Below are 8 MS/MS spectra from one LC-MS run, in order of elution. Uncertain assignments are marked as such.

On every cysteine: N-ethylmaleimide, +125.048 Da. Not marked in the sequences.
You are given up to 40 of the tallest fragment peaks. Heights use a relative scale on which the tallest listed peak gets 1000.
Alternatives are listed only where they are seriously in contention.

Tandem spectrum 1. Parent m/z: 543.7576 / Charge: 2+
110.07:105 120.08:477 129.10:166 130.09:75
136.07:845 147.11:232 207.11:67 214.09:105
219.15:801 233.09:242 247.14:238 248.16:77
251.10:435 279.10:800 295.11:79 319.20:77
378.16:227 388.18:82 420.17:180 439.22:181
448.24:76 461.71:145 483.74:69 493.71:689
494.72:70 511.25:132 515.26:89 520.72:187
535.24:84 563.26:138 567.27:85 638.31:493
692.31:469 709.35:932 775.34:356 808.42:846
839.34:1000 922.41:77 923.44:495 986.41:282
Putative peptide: YDVAAQYEK (prob. 99%)
Modified residues: none
Monoisotopic mass: 1085.5029 Da
Intensity explained: 48%
Cleavages seen: 7 of 8
Peak identities:
mz,ion
129.10,y1-H2O
130.09,y1-NH3
136.07,imm Y
147.11,y1
251.10,a2
279.10,b2
378.16,b3
439.22,y3
535.24,p-NH3(2+)
567.27,y4
638.31,y5
709.35,y6
808.42,y7
923.44,y8
Another precursor seems to contribute: VFM[Oxidation]EDEATK [z=2] - b2 247.14, y2 248.16, y3 319.20, y4 448.24, y5 563.26, y6 692.31, y7 839.34, y8 986.41

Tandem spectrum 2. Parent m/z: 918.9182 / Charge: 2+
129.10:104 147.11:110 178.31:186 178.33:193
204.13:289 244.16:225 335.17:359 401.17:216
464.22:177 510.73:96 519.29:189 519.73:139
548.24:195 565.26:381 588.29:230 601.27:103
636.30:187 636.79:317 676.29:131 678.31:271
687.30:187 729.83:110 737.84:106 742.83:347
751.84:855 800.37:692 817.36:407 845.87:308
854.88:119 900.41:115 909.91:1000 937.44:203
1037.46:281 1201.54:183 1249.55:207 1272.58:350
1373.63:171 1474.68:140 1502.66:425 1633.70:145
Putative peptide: SASWRPDHTYATEMGK (prob. 99%)
Modified residues: none
Monoisotopic mass: 1835.8261 Da
Intensity explained: 85%
Cleavages seen: 10 of 15
Peak identities:
mz,ion
129.10,y1-H2O
147.11,y1
204.13,y2
335.17,y3
464.22,y4
510.73,b9-H2O(2+)
519.73,b9(2+)
548.24,y5-NH3
565.26,y5
588.29,b5
601.27,b10(2+)
636.30,y6
636.79,b11(2+)
678.31,b12-H2O(2+)
687.30,b12(2+)
742.83,b13-H2O(2+)
751.84,b13(2+)
800.37,b7
817.36,b14(2+)
845.87,b15(2+)
900.41,y8
909.91,p-H2O(2+)
937.44,b8
1037.46,y9
1201.54,b10
1249.55,y11
1272.58,b11
1373.63,b12
1502.66,b13
1633.70,b14

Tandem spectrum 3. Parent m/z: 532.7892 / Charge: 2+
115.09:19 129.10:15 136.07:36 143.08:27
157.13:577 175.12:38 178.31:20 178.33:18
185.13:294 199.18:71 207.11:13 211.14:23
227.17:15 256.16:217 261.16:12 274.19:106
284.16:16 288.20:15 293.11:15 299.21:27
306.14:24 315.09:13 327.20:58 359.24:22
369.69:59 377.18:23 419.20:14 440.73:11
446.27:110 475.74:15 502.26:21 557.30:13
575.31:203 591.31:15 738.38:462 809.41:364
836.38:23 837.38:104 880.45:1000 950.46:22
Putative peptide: AIAAYESALR (prob. 99%)
Modified residues: none
Monoisotopic mass: 1063.5662 Da
Intensity explained: 86%
Cleavages seen: 8 of 9
Peak identities:
mz,ion
115.09,AA-CO internal
136.07,imm Y
143.08,AA internal
157.13,a2
175.12,y1
185.13,b2
256.16,b3
288.20,y2
293.11,YE internal
299.21,a4
306.14,AAY internal
327.20,b4
359.24,y3
369.69,y6(2+)
440.73,y8(2+)
446.27,y4
557.30,y5-H2O
575.31,y5
738.38,y6
809.41,y7
880.45,y8

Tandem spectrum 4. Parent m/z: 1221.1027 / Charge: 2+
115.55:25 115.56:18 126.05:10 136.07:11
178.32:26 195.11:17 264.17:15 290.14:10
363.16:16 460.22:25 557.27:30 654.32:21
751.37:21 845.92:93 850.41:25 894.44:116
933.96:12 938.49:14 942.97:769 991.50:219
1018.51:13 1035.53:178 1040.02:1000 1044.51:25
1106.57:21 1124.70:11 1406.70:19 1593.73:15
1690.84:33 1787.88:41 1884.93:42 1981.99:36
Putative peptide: YAQPPPPPPMTGTAPPPQQQANR (prob. 90%)
Modified residues: none
Monoisotopic mass: 2440.1958 Da
Intensity explained: 93%
Cleavages seen: 8 of 22
Peak identities:
mz,ion
136.07,imm Y
195.11,PP internal
363.16,b3
460.22,b4
557.27,b5
654.32,b6
751.37,b7
845.92,y16(2+)
894.44,y17(2+)
933.96,y18-H2O(2+)
938.49,y8
942.97,y18(2+)
991.50,y19(2+)
1018.51,y9-NH3
1035.53,y9
1040.02,y20(2+)
1106.57,y10
1690.84,y16
1787.88,y17
1884.93,y18
1981.99,y19

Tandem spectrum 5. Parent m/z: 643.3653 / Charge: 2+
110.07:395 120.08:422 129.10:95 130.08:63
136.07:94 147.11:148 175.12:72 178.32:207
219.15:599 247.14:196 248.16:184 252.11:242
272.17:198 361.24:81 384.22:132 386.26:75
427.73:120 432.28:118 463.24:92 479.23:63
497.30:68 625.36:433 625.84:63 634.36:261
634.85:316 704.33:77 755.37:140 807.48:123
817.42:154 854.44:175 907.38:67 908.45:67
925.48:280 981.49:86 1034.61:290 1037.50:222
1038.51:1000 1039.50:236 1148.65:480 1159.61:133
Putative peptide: HNNLYLVALTK (prob. 99%)
Modified residues: none
Monoisotopic mass: 1284.7190 Da
Intensity explained: 46%
Cleavages seen: 8 of 10
Peak identities:
mz,ion
110.07,imm H
129.10,y1-H2O
130.08,y1-NH3
136.07,imm Y
147.11,y1
248.16,y2
252.11,b2
361.24,y3
427.73,b7(2+)
432.28,y4
463.24,b8(2+)
479.23,b4
634.36,p-H2O(2+)
634.85,p-NH3(2+)
755.37,b6
807.48,y7
854.44,b7
908.45,b8-NH3
925.48,b8
1034.61,y9
1148.65,y10

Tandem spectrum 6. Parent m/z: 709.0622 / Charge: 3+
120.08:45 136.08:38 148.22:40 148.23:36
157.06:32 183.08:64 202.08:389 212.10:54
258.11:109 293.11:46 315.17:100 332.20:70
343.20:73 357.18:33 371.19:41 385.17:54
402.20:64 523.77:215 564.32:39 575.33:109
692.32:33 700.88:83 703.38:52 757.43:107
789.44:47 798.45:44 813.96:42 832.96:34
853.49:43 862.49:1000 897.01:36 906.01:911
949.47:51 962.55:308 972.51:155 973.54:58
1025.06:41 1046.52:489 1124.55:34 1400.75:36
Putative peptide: SNISPLIAEQVASHRLYVK (prob. 90%)
Modified residues: none
Monoisotopic mass: 2124.1691 Da
Intensity explained: 65%
Cleavages seen: 6 of 18
Peak identities:
mz,ion
136.08,imm Y
202.08,b2
258.11,EQ internal
315.17,b3
357.18,EQV internal
385.17,b4-NH3
402.20,b4
700.88,y12(2+)
703.38,p-NH3(3+)
757.43,y13(2+)
813.96,y14(2+)
853.49,y15-H2O(2+)
862.49,y15(2+)
897.01,y16-H2O(2+)
906.01,y16(2+)
962.55,y17(2+)
1400.75,y12

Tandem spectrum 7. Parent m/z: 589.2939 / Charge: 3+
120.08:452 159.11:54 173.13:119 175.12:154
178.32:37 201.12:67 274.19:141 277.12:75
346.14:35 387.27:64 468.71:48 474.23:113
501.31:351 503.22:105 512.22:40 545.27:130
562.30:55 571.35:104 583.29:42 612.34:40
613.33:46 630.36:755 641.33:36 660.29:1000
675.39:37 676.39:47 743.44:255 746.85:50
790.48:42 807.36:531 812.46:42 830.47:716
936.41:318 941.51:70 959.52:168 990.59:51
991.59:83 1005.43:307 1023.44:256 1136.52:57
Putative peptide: RTTDADFESLENLVR (prob. 99%)
Modified residues: none
Monoisotopic mass: 1764.8642 Da
Intensity explained: 92%
Cleavages seen: 11 of 14
Peak identities:
mz,ion
120.08,imm F
173.13,SL-CO internal
175.12,y1
201.12,SL internal
274.19,y2
277.12,FE internal
387.27,y3
468.71,b8(2+)
474.23,b4
501.31,y4
503.22,b9-H2O(2+)
512.22,b9(2+)
545.27,b5
583.29,p-H2O(3+)
612.34,y5-H2O
613.33,y5-NH3
630.36,y5
660.29,b6
743.44,y6
746.85,b13(2+)
807.36,b7
812.46,y7-H2O
830.47,y7
936.41,b8
941.51,y8-H2O
959.52,y8
1005.43,b9-H2O
1023.44,b9
1136.52,b10

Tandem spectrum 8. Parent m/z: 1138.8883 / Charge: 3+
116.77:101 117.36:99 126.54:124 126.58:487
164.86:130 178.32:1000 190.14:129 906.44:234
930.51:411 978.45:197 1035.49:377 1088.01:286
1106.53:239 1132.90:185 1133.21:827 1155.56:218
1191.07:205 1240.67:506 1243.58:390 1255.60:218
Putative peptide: RNVQALFTPVNPLSSAEDMTHAEASTVMGNAR (prob. 60%)
Peak identities:
mz,ion
906.44,y9
930.51,b8
1035.49,y10
1088.01,y21(2+)
1106.53,y11
1132.90,p-H2O(3+)
1133.21,p-NH3(3+)
1240.67,b11
1243.58,y12

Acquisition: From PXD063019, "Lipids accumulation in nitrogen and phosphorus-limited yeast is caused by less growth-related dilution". Species listed for the study: Yarrowia lipolytica and Rhodotorula toruloides. Sample details: strain: IFO0880; material: cells; method: label-free data-dependent acquisition, Orbitrap Fusion Lumos. Cleavage enzyme: trypsin. MS2 fragmentation method: HCD.